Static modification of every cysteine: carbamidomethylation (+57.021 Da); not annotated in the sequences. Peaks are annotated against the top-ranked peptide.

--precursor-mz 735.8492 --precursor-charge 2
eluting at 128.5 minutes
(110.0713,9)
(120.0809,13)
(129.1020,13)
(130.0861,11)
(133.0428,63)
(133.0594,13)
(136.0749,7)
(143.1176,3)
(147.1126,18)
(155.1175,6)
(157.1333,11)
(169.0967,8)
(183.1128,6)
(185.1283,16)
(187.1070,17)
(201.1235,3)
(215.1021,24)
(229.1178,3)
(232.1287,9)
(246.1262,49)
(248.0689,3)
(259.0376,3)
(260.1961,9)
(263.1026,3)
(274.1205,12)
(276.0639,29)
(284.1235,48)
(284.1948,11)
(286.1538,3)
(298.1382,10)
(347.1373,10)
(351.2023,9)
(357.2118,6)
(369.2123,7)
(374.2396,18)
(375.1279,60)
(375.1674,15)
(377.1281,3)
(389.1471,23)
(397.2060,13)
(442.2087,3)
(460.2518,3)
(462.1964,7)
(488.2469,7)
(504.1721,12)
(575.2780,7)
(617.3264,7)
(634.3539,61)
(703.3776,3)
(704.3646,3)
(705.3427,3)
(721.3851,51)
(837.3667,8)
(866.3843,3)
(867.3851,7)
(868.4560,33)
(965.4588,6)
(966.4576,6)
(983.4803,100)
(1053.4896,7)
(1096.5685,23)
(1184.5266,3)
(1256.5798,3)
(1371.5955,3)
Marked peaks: 147.1126 y1 +K | 260.1961 y2 +I | 374.2396 y3 +N | 634.3539 y5 +PY | 721.3851 y6 +S | 868.4560 y7 +F | 983.4803 y8 +D | 1096.5685 y9 +I | 1256.5798 y10 +C | 215.1021 b2 +VD | 375.1279 b3 +C | 129.1020 y1-H2O | 130.0861 y1-NH3 | 357.2118 y3-NH3 | 617.3264 y5-NH3 | 703.3776 y6-H2O | 704.3646 y6-NH3 | 965.4588 y8-H2O | 966.4576 y8-NH3 | 187.1070 a2 | 347.1373 a3 | 201.1235 internal ID-CO | 229.1178 internal ID | 246.1262 internal CI-CO | 248.0689 internal DC-CO | 263.1026 internal DF | 274.1205 internal CI | 276.0639 internal DC | 375.1674 internal PYN | 389.1471 internal DCI | 462.1964 internal SPYN | 488.2469 internal PYNI | 504.1721 internal DCID | 120.0809 imm(F) | 133.0428 imm(C(cam)) | 136.0749 imm(Y)
Interpretation: VDCIDFSPYNIK [confident]
Theoretical neutral mass: 1469.6861 Da
Backbone bonds with an ion: 9 of 11
From protein: Telomere-associated protein RIF1 (RIF1, Q5UIP0)
Position in protein: 764-775
Organism: Homo sapiens
Measured neutral mass: 1469.684 Da
Stretches of unproven order: V1-D2, P8-Y9

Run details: Organism: Homo sapiens. The sample: strain: K562; treatment: none (nuclear proteome); extract: nuclear extract, FASP digest; method: label-free, SAX fractionation; fraction: SAX pH 6. Fragmentation by HCD.